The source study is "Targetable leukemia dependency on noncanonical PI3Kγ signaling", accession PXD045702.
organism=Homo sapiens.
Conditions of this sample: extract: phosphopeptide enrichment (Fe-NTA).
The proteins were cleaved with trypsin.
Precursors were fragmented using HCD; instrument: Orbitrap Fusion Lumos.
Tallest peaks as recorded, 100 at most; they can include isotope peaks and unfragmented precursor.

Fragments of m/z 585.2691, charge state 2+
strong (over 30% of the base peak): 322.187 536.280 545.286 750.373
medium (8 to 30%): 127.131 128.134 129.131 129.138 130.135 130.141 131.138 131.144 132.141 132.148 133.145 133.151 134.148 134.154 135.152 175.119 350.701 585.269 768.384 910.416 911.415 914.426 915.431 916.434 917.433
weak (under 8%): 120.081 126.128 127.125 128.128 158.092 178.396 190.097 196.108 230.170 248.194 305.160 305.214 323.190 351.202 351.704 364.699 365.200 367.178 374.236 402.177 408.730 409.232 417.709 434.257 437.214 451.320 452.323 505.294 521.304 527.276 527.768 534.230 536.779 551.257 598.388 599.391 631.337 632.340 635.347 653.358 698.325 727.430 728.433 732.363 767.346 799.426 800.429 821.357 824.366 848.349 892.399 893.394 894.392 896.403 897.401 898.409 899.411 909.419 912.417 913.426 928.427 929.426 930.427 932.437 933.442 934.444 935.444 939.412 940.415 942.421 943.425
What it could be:
  (tmtpro)-EGY(ph)GGFR, 80%
Measured neutral mass: 1168.524 Da
Identified fragments: 120.081 -> F immonium, 126.128 -> tag reporter, 127.125 -> tag reporter, 127.131 -> tag reporter, 128.128 -> tag reporter, 128.134 -> tag reporter, 129.131 -> tag reporter, 129.138 -> tag reporter, 130.135 -> tag reporter, 130.141 -> tag reporter, 131.138 -> tag reporter, 131.144 -> tag reporter, 132.141 -> tag reporter, 132.148 -> tag reporter, 133.145 -> tag reporter, 133.151 -> tag reporter, 134.148 -> tag reporter, 134.154 -> tag reporter, 135.152 -> tag reporter, 158.092 -> y1-NH3, 175.119 -> y1, 305.160 -> y2-NH3, 305.214 -> whole tag, 322.187 -> y2, 323.190 -> y2+i, 434.257 -> b1, 536.280 -> precursor-H3PO4^2, 536.779 -> precursor-H3PO4^2+i, 585.269 -> precursor^2, 848.349 -> b5